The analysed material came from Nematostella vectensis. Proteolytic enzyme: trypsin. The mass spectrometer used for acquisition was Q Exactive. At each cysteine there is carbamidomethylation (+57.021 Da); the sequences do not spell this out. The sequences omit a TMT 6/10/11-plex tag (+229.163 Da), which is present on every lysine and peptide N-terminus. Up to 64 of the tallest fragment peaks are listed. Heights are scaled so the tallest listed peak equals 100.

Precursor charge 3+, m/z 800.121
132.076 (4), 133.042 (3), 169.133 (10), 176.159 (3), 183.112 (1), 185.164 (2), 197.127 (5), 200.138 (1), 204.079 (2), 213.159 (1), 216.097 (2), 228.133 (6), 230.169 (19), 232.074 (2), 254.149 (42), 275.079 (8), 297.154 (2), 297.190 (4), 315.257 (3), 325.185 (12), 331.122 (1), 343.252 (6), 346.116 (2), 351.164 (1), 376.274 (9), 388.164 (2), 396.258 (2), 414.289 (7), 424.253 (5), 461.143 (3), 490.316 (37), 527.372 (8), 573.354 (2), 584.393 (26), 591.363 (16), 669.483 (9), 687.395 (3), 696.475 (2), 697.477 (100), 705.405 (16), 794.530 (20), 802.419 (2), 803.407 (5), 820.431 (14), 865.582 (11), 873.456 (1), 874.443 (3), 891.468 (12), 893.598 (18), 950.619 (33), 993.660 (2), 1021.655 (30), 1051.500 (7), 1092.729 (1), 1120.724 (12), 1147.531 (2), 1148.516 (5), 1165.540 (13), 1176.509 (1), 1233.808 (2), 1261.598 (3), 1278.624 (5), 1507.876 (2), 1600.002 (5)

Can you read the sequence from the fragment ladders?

The 3+ precursor at m/z 800.121 corresponds to a neutral mass of 2397.341 Da.

From the C-terminus, the y series, with water plus one proton (19.018) as its origin:
y1 376.274: +357.256 = K(+229.16)
y 490.316: +114.042 = possibly N, or G + G
y 591.363: +101.047 = T
y 705.405: +114.042 = N
y 820.431: +115.026 = D
y 891.468: +71.037 = A
y 1051.500: +160.032 = C(+57.02)
y 1165.540: +114.040 = N
y 1278.624: +113.084 = L/I
MH+ minus the last y ion: 1119.72 = an open gap

b fragments, read from the N-terminus, starting with one proton (1.007):
b1 343.252: +342.245 = L/I with the terminal +229.16
b2 414.289: +71.037 = A
b3 527.372: +113.083 = L/I
b4 584.393: +57.021 = G
b5 697.477: +113.084 = L/I
b6 794.530: +97.053 = P
b7 893.598: +99.068 = V
b8 950.619: +57.021 = G
b9 1021.655: +71.036 = A
b10 1120.724: +99.069 = V
b11 1233.808: +113.084 = L/I
b13 1507.876: +274.068 = tentatively C(+57.02) + N, order unknown

Putting the steps together: LALGLPVGAVLNCADNT(114.042 Da)K. This is not a full sequence. Leu and Ile weigh the same, so both are written L.

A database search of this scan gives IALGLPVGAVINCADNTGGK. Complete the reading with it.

114.042: GG, 114.043 by calculation
Calculated mass 2397.346 Da; observed 2397.341 Da.

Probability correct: 99%
Assigned peaks:
- b5, 697.477
- int PVG, 254.149
- y3, 490.316
- b8, 950.619
- b9, 1021.655
- b4, 584.393
- b6, 794.530
- intact tag, 230.169
- b7, 893.598
- y4, 591.363
- y5, 705.405
- y6, 820.431
- y9, 1165.540
- int PVGA, 325.185
- y7, 891.468
- b10, 1120.724
- int PV-CO, 169.133
- y1, 376.274
- a5, 669.483
- int NC, 275.079
- b3, 527.372
- y8, 1051.500
- b2, 414.289
- b1, 343.252
- int IN, 228.133
- int PV, 197.127
- y9-NH3, 1148.516
- int PVGAV, 424.253
- y10, 1278.624
- y6-NH3, 803.407
- immonium C(cam), 133.042
- y5-H2O, 687.395
- int NCAD, 461.143
- a1, 315.257
- y7-NH3, 874.443
- y10-NH3, 1261.598
- y6-H2O, 802.419
- int INC, 388.164
- a9, 993.660
- int VI-CO, 185.164
- int NCA, 346.116
- int NT, 216.097
- b11, 1233.808
- int CA, 232.074
- int CA-CO, 204.079
- y9-H2O, 1147.531
- y4-H2O, 573.354
- b13, 1507.876
- int VI, 213.159
- int IN-CO, 200.138
- y7-H2O, 873.456
- a10, 1092.729
- int DNT, 331.122